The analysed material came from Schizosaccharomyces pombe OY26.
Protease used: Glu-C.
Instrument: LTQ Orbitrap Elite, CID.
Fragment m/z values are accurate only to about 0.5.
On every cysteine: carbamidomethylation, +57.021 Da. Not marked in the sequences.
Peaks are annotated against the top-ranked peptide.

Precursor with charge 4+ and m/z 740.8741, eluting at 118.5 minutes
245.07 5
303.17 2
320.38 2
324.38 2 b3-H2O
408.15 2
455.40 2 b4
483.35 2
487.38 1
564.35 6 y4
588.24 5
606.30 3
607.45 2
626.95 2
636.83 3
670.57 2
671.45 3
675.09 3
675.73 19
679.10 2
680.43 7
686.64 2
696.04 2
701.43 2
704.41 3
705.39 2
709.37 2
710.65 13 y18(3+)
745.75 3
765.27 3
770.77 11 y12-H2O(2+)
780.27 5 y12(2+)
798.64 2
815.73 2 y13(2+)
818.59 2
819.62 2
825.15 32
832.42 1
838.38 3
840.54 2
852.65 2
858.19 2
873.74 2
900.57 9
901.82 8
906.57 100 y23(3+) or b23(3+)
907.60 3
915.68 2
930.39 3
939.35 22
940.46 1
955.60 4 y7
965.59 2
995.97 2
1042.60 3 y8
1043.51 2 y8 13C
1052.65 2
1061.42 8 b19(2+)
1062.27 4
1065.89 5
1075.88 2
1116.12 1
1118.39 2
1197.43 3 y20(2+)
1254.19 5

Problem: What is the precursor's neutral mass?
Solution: Using (m/z − 1.00728) × 4, the mass is 2959.467 Da.

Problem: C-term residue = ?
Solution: Glutamate, i.e. E.

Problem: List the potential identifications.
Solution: MIPIIYTPTEGDAIKQFSDIYRYPE - 0.99

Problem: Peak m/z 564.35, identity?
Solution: m/z 564.35, ion y4, the last 4 residues (RYPE), charge 1+.

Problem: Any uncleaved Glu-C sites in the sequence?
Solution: 1, after E10.

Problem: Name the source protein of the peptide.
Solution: NAD-dependent malic enzyme (mae2, P40375), residues 98 to 122.

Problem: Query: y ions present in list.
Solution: y4, y7, y8, y12, y13, y18 and y20.